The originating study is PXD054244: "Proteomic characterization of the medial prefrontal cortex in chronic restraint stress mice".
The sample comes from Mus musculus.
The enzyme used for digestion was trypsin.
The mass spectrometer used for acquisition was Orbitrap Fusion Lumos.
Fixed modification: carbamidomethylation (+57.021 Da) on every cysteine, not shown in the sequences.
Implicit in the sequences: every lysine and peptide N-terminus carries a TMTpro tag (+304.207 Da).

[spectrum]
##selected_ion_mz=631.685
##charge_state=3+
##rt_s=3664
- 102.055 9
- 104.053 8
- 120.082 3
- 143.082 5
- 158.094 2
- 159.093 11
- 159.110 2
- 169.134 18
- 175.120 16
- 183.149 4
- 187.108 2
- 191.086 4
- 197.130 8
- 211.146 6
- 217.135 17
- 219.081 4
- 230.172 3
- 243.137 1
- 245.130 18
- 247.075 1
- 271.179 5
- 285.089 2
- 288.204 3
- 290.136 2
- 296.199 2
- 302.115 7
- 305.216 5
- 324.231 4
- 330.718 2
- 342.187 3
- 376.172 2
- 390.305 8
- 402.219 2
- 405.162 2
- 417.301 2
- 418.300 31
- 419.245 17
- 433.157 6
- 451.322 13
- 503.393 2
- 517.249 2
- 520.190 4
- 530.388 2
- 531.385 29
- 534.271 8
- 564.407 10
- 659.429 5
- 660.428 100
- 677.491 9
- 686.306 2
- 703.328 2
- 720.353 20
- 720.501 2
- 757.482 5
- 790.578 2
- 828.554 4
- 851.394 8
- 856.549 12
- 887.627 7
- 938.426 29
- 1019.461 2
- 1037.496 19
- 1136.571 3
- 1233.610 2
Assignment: LLEPVVSMWDMLR - 0.99
Molecular formula: C80[13C]7H142N18[15N]2O22S2; Calculated mass: 1892.0225 Da; Explained intensity: 77%; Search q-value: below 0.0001; Taxon: Mus musculus
Assignments: [(175.12, "y1 +R"), (288.20, "y2 +L"), (419.25, "y3 +M"), (534.27, "y4 +D"), (720.35, "y5 +W"), (851.39, "y6 +M"), (938.43, "y7 +S"), (1037.50, "y8 +V"), (1136.57, "y9 +V"), (1233.61, "y10 +P"), (418.30, "b1 +L"), (531.39, "b2 +L"), (660.43, "b3 +E"), (757.48, "b4 +P"), (856.55, "b5 +V"), (158.09, "y1-NH3"), (271.18, "y2-NH3"), (402.22, "y3-NH3"), (517.25, "y4-NH3"), (703.33, "y5-NH3"), (390.31, "a1"), (503.39, "a2"), (828.55, "a5"), (169.13, "int(PV-CO)"), (187.11, "int(VS)"), (191.09, "int(SM-CO)"), (197.13, "int(PV)"), (219.08, "int(SM)"), (243.14, "int(LE)"), (247.08, "int(DM)"), (296.20, "int(PVV)"), (302.12, "int(WD)"), (405.16, "int(SMW)"), (433.16, "int(MWD)"), (520.19, "int(SMWD)"), (102.06, "immonium E"), (104.05, "immonium M"), (159.09, "immonium W"), (305.22, "whole tag")]